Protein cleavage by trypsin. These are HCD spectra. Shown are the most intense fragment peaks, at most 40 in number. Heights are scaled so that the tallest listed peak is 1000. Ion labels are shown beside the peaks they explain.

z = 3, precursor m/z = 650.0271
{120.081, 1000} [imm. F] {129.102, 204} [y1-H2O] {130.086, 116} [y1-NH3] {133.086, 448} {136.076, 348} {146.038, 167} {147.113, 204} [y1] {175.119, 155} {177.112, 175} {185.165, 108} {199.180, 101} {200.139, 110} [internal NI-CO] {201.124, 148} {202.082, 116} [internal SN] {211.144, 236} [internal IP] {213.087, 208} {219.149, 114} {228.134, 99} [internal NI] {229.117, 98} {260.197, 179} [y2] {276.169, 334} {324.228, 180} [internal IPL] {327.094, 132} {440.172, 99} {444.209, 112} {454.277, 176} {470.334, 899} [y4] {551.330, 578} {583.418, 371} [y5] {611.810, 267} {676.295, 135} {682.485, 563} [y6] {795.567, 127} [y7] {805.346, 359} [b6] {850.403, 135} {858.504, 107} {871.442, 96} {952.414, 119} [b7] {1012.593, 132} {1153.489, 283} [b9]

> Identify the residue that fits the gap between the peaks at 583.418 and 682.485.
Observed difference: 99.067. Matching residue: valine (V). Residue mass: 99.068.

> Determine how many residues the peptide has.
Number of residues: 16.

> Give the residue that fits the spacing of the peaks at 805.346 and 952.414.
A residue mass of 147.068, that of phenylalanine (F), matches the observed gap of 147.068.

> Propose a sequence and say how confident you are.
EDRFQEFSNIVIPLIK 99%

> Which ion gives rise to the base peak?
The m/z 120.081 peak is imm. F, meaning the immonium ion of phenylalanine.

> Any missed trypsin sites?
It contains 1, located after R3.

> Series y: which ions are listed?
y1, y2, y4, y5, y6 and y7.

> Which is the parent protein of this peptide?
Proteasome adapter and scaffold protein ECM29 (ECPAS, Q5VYK3), residues 1648 to 1663.